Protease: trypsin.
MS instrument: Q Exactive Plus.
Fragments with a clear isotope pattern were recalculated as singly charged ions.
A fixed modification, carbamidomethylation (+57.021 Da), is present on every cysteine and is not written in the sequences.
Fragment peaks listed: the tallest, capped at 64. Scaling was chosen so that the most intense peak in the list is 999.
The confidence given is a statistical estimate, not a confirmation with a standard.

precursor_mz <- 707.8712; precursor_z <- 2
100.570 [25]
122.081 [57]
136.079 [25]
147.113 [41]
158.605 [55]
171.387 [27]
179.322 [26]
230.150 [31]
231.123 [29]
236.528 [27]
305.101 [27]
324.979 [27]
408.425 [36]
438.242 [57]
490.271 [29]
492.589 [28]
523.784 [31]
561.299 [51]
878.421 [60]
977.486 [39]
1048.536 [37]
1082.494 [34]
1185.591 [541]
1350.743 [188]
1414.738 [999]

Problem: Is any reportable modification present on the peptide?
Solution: Yes. Mods: oxidation on M11.

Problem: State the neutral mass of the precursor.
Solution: (m/z − 1.00728) × 2 = 1413.728 Da.

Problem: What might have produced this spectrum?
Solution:
- TKHAVTEASPM(ox)VK: 99%

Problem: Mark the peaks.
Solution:
* 1414.738 = precursor+
* 1185.591 = y11+
* 878.421 = y8+
* 438.242 = b4+
* 147.113 = y1+
* 977.486 = y9+
* 1048.536 = y10+
* 230.150 = b2+
* 490.271 = y4+

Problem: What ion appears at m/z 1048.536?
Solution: The ion observed at m/z 1048.536 is y10+. It represents the last 10 residues (AVTEASPMVK), charge 1+.